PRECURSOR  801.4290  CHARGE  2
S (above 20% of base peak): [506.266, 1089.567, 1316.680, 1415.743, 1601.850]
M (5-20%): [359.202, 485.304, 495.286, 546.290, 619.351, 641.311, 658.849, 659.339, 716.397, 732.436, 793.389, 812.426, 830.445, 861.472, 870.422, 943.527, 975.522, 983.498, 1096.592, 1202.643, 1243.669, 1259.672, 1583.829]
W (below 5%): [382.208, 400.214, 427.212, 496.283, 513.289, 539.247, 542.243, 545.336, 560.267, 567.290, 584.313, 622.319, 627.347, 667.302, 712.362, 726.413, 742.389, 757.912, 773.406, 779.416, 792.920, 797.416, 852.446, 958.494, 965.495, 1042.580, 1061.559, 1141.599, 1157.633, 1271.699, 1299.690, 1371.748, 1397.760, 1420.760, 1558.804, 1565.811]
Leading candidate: SVVGGLNNELIFSPR 99%
Mods: none
Chemical formula: C71H116N20O22
Monoisotopic mass: 1600.8573 Da
Mass error: -8.6 ppm
Intensity explained: 71%
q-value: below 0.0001
Protein: aspartyl aminopeptidase (PDIGIT_LOCUS10886, A0A9W4UKC7)
Position in protein: 285-299
Protein's organism: Periconia digitata
Measured neutral mass: 1600.843 Da
Stretches of unproven order: S13-R15
Ions assigned: 359.202 y(3), 382.208 b(5)-H2O, 400.214 b(5), 485.304 a(6), 495.286 b(6)-H2O, 506.266 y(4), 513.289 b(6), 619.351 y(5), 627.347 b(7), 658.849 y(12)²⁺, 732.436 y(6), 757.912 y(14)²⁺, 792.920 p-NH3²⁺, 861.472 y(7), 870.422 b(9), 958.494 y(8)-NH3, 965.495 b(10)-H2O, 975.522 y(8), 983.498 b(10), 1089.567 y(9), 1096.592 b(11), 1202.643 y(10), 1243.669 b(12), 1259.672 y(11), 1299.690 y(12)-NH3, 1316.680 y(12), 1397.760 y(13)-H2O, 1415.743 y(13), 1601.850 p

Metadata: The specimen is from Periconia digitata. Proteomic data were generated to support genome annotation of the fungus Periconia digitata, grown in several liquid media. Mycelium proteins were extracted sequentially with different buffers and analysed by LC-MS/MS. Recorded for this sample: strain: Y3 (CNCM I-4278); material: mycelium. The protease here was trypsin. Spectrometer: timsTOF Pro.